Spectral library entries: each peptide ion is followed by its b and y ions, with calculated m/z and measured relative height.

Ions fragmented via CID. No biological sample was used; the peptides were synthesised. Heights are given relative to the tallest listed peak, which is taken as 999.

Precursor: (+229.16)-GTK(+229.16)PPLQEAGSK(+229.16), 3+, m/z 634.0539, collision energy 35
287.192: 95 <b1>
360.708: 95 <y5 2+>
373.252: 285 <b3 2+>
376.276: 285 <y1>
388.239: 166 <b2>
421.779: 95 <b4 2+>
424.737: 71 <y6 2+>
463.308: 166 <y2>
470.305: 24 <b5 2+>
481.279: 48 <y7 2+>
520.329: 452 <y3>
526.847: 761 <b6 2+>
529.806: 48 <y8 2+>
578.332: 452 <y9 2+>
590.876: 785 <b7 2+>
591.366: 999 <y4>
655.398: 785 <b8 2+>
690.916: 357 <b9 2+>
719.427: 143 <b10 2+>
720.409: 476 <y5>
745.497: 309 <b3>
756.961: 238 <y10 2+>
762.943: 143 <b11 2+>
807.485: 71 <y11 2+>
842.550: 48 <b4>
848.468: 333 <y6>
961.552: 24 <y7>
1052.687: 71 <b6>
1058.604: 71 <y8>
1155.657: 262 <y9>
1180.745: 24 <b7>

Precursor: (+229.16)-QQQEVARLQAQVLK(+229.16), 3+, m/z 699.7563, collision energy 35
358.229: 166 <b1>
376.276: 333 <y1>
458.295: 26 <y6 2+>
486.287: 115 <b2>
489.360: 423 <y2>
514.837: 26 <y7 2+>
535.301: 269 <b7 2+>
588.428: 218 <y3>
591.843: 51 <b8 2+>
592.887: 51 <y8 2+>
614.346: 90 <b3>
628.406: 115 <y9 2+>
655.873: 230 <b9 2+>
677.940: 999 <y10 2+>
691.391: 51 <b10 2+>
716.487: 154 <y4>
742.462: 141 <y11 2+>
743.389: 397 <b4>
755.420: 384 <b11 2+>
787.524: 282 <y5>
804.955: 333 <b12 2+>
806.491: 218 <y12 2+>
842.457: 166 <b5>
861.497: 538 <b13 2+>
870.520: 448 <y13 2+>
913.494: 115 <b6>
915.582: 102 <y6>
1028.667: 102 <y7>
1310.738: 26 <b9>
1354.873: 13 <y10>
1381.775: 13 <b10>
1509.833: 13 <b11>
1608.902: 13 <b12>
1721.986: 13 <b13>

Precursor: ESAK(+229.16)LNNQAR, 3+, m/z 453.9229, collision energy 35
175.119: 244 <y1>
187.611: 22 <y3 2+>
217.082: 22 <b2>
244.632: 67 <y4 2+>
246.156: 178 <y2>
288.119: 44 <b3>
301.654: 111 <y5 2+>
323.192: 89 <b4 2+>
358.196: 333 <y6 2+>
374.215: 289 <y3>
379.734: 333 <b5 2+>
436.756: 999 <b6 2+>
488.258: 511 <y4>
493.777: 44 <b7 2+>
536.825: 178 <y7 2+>
557.806: 44 <b8 2+>
572.343: 133 <y8 2+>
593.325: 111 <b9 2+>
602.300: 688 <y5>
615.859: 67 <y9 2+>
645.377: 178 <b4>
715.385: 178 <y6>

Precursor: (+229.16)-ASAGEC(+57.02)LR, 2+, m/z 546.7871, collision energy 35
175.119: 221 <y1>
288.203: 130 <y2>
301.207: 246 <b1>
353.171: 13 <y6 2+>
388.239: 182 <b2>
396.687: 26 <y7 2+>
448.234: 714 <y3>
459.276: 285 <b3>
516.298: 298 <b4>
577.276: 26 <y4>
634.298: 195 <y5>
645.341: 999 <b5>
705.335: 208 <y6>
792.367: 454 <y7>
805.371: 610 <b6>
918.455: 389 <b7>

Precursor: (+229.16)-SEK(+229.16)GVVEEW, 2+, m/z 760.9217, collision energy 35
317.202: 20 <b1>
430.766: 70 <b4 2+>
446.245: 40 <b2>
480.300: 280 <b5 2+>
529.834: 270 <b6 2+>
594.355: 589 <b7 2+>
602.824: 10 <y8 2+>
658.877: 999 <b8 2+>
661.319: 10 <y5>
803.503: 30 <b3>
860.524: 20 <b4>
959.593: 70 <b5>
1058.661: 70 <b6>
1075.599: 70 <y7>
1187.704: 40 <b7>
1204.641: 20 <y8>
1316.746: 20 <b8>

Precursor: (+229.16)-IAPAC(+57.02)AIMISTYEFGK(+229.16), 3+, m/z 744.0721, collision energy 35
343.254: 70 <b1>
355.208: 10 <y4 2+>
376.276: 579 <y1>
414.291: 110 <b2>
433.297: 859 <y2>
487.263: 30 <y6 2+>
511.344: 30 <b3>
530.779: 200 <y7 2+>
580.366: 599 <y3>
582.381: 70 <b4>
587.321: 110 <y8 2+>
652.842: 60 <y9 2+>
709.408: 999 <y4>
813.449: 140 <b6>
824.917: 20 <y12 2+>
872.472: 300 <y5>
926.533: 230 <b7>
944.481: 60 <y15 2+>
973.519: 150 <y6>
1057.574: 210 <b8>
1060.551: 100 <y7>
1170.658: 290 <b9>
1173.635: 20 <y8>
1257.690: 50 <b10>
1358.737: 50 <b11>

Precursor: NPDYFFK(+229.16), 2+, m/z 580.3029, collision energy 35
212.103: 40 <b2>
327.130: 40 <b3>
376.276: 450 <y1>
417.242: 20 <y4 2+>
474.755: 80 <y5 2+>
490.193: 300 <b4>
523.344: 999 <y2>
637.262: 210 <b5>
670.413: 689 <y3>
784.330: 210 <b6>
833.476: 290 <y4>
948.503: 70 <y5>